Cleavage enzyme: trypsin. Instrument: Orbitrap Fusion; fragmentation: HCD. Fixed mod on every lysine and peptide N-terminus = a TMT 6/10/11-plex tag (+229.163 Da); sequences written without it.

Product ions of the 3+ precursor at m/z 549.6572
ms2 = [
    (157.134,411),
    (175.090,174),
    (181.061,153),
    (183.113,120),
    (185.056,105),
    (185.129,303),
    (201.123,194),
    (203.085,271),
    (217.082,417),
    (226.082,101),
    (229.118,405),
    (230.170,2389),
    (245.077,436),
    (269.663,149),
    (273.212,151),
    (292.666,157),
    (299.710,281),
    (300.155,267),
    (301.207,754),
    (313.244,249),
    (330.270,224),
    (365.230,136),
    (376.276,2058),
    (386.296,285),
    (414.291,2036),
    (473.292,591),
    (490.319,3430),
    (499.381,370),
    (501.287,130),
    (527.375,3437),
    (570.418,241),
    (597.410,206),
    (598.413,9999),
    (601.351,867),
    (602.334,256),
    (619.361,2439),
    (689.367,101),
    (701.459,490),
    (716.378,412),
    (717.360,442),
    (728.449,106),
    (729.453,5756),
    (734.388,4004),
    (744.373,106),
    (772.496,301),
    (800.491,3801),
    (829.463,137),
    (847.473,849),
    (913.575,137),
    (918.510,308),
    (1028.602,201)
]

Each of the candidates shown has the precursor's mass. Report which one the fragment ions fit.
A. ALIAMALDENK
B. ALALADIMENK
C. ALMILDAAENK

Which one? A, ALIAMALDENK. Matches among the b and y ions: 14 for A, 7 for B and 6 for C.

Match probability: 99%
Matched peaks:
ion	m/z
int IA-CO	157.13
int AM-CO	175.09
int IA	185.13
int LD-CO	201.12
int AM	203.09
int DE-CO	217.08
int LD	229.12
tag ion	230.17
int DE	245.08
a1+	273.21
int ALD	300.16
b1+	301.21
y1+	376.28
a2+	386.30
b2+	414.29
y2-NH3+	473.29
y2+	490.32
a3+	499.38
b3+	527.38
a4+	570.42
b4+	598.41
y3-H2O+	601.35
y3-NH3+	602.33
y3+	619.36
a5+	701.46
y4-H2O+	716.38
y4-NH3+	717.36
b5+	729.45
y4+	734.39
a6+	772.50
b6+	800.49
y5-H2O+	829.46
y5+	847.47
b7+	913.58
y6+	918.51
b8+	1028.60